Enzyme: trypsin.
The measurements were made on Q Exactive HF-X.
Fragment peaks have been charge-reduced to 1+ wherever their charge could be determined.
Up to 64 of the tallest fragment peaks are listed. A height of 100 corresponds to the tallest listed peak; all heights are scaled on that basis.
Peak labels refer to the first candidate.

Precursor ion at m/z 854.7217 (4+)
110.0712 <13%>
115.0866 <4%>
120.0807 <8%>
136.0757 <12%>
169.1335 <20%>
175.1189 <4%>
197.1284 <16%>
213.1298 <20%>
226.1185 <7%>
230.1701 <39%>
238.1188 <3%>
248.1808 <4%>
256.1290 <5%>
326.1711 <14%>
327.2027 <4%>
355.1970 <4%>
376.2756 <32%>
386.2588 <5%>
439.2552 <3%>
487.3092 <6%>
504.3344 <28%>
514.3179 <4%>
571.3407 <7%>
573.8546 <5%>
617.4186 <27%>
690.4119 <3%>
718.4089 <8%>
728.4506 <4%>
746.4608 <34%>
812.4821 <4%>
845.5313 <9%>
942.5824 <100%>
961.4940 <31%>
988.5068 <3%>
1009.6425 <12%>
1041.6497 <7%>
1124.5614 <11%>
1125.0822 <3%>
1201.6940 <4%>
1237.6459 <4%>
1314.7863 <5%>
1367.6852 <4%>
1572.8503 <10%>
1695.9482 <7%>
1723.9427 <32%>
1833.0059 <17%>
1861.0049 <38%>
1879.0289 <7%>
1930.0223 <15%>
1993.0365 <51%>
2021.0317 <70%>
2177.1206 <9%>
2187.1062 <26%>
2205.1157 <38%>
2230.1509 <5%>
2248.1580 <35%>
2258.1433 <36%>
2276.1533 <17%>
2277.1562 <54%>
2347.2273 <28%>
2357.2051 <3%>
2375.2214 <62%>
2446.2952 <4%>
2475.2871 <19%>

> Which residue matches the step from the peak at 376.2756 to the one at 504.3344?
The gap comes to 128.0588. The residue that fits is glutamine (Q), residue mass 128.0586.

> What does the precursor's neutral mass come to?
3414.858 Da. Working: subtract the proton mass 1.00728 from the m/z, then multiply by 4.

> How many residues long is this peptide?
It has 24 residues.

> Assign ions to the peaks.
376.2756 [y1], 504.3344 [y2], 617.4186 [y3], 746.4608 [y4], 845.5313 [y5], 942.5824 [y6], 1041.6497 [y7], 386.2588 [b2], 514.3179 [b3], 571.3407 [b4], 718.4089 [b5], 961.4940 [b7], 1124.5614 [b8], 1237.6459 [b9], 1723.9427 [b11], 1861.0049 [b12], 2021.0317 [b13], 2205.1157 [b15], 2276.1533 [b16], 2375.2214 [b17], 487.3092 [y2-17], 728.4506 [y4-18], 2187.1062 [b15-18], 2258.1433 [b16-18], 2357.2051 [b17-18], 690.4119 [a5], 1695.9482 [a11], 1833.0059 [a12], 1993.0365 [a13], 2177.1206 [a15], 2248.1580 [a16], 2347.2273 [a17], 169.1335 [internal-VP-28], 197.1284 [internal-VP], 238.1188 [internal-PSA-18], 256.1290 [internal-PSA], 326.1711 [internal-PVE], 355.1970 [internal-PSAV], 439.2552 [internal-PVEL], 110.0712 [imm(H)], 120.0807 [imm(F)], 136.0757 [imm(Y)], 230.1701 [tag ion]

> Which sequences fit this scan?
(tmt)-GVQGFQDYIEK(tmt)HC(cam)PSAVVPVELQK(tmt) (almost certain)

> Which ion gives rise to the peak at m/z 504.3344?
The ion observed at m/z 504.3344 is y2. It represents the last 2 residues (QK), charge 1+.

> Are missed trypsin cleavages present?
1, after K11.

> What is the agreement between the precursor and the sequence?
A theoretical m/z of 854.7217 puts the error at 0.0 ppm.